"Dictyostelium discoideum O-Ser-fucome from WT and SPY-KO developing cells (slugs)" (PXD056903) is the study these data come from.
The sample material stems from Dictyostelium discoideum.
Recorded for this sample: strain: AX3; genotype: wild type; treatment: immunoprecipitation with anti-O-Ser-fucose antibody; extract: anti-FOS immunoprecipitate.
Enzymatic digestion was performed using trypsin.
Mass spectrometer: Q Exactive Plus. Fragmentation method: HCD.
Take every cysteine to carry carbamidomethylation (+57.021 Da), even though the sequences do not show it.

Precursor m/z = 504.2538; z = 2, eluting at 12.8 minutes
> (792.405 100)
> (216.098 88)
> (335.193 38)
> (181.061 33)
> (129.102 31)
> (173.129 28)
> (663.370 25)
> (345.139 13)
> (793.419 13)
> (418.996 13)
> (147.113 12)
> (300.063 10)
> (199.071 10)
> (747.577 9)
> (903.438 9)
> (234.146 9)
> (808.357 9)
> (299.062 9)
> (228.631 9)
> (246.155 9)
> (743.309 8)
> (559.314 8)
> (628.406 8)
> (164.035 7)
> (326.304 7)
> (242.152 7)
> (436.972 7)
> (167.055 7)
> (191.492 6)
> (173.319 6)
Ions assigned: 792.405 is y7, 216.098 is b2, 335.193 is y3, 129.102 is y1-H2O, 663.370 is y6, 345.139 is b3, 147.113 is y1, 199.071 is b2-NH3, 903.438 is y8-NH3, 234.146 is y2, 559.314 is y5-NH3, 242.152 is internal QL
Candidate: SQESQLTSK - 0.99
Modifications: none
Elemental formula: C40H70N12O18
Calculated mass: 1006.4931 Da
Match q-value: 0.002
Protein: Uncharacterized protein (DDB_G0288013, Q54JJ4)
Position in protein: 166-174
Taxon: Dictyostelium discoideum
Neutral mass: 1006.493 Da